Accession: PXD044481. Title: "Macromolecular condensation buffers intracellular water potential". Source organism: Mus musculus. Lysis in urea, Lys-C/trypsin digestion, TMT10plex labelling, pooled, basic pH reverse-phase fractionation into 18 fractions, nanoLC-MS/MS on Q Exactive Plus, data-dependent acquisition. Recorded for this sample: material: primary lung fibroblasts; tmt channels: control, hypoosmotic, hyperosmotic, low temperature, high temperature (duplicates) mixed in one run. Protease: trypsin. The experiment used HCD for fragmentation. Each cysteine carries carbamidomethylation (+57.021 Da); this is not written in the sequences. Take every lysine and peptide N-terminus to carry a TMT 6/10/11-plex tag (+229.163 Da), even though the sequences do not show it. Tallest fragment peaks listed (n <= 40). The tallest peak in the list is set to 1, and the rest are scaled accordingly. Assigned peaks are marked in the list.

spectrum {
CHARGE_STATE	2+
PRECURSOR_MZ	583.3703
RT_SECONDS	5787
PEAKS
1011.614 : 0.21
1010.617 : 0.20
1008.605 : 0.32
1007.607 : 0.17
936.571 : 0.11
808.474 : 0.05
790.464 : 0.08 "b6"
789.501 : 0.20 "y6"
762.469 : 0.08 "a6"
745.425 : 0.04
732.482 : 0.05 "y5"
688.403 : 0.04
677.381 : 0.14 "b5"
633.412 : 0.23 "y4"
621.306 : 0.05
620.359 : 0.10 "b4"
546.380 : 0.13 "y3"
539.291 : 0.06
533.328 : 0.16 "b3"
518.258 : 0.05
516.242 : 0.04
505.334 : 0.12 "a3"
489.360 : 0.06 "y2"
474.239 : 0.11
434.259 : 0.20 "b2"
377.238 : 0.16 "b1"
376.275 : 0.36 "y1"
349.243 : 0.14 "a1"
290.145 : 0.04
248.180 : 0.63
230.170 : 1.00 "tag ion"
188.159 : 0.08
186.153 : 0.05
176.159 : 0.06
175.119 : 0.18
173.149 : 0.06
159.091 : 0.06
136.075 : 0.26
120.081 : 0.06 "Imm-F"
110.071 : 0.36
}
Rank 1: FGVSGIK
Estimated confidence: very strong, 99%
Modified residues: only the fixed ones | Chemical formula: C49[13C]8H94N10[15N]2O13 | Explained intensity: 50% | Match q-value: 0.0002 | Species: Mus musculus | Stretches of unproven order: none